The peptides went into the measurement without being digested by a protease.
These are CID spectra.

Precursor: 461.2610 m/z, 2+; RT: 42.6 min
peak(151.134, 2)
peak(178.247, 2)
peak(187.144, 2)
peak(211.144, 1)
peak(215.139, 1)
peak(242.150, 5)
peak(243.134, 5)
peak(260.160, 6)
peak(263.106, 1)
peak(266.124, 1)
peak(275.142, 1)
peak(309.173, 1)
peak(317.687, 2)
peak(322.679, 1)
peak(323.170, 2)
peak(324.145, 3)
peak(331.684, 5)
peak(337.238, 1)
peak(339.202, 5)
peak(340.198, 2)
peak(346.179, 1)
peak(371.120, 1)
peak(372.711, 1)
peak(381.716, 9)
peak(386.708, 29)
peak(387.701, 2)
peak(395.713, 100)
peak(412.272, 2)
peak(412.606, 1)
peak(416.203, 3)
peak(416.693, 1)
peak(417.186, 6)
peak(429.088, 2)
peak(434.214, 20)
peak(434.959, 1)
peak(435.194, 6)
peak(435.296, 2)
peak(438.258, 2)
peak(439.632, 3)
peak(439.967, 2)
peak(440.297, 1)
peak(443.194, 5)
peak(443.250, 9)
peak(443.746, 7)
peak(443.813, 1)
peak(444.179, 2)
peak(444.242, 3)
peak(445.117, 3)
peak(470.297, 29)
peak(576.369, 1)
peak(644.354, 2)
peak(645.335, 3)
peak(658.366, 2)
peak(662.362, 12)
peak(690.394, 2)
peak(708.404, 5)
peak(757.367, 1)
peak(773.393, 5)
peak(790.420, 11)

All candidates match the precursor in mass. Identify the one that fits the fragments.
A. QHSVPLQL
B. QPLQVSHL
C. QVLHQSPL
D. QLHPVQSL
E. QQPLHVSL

The answer is A. Matched fragment ions of the b and y series: 8 for A, 3 for B, 3 for C, 3 for D and 2 for E.

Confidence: near certain
Assigned peaks:
internal PL	211.144
y2-H2O	242.150
y2-NH3	243.134
y2	260.160
b2	266.124
b5^2	275.142
b6-H2O^2	322.679
b6-NH3^2	323.170
b6^2	331.684
internal PLQ	339.202
b7-H2O^2	386.708
b7^2	395.713
b4-H2O	434.214
b4-NH3	435.194
y4	470.297
b6-H2O	644.354
b6-NH3	645.335
b6	662.362
b7-NH3	773.393
b7	790.420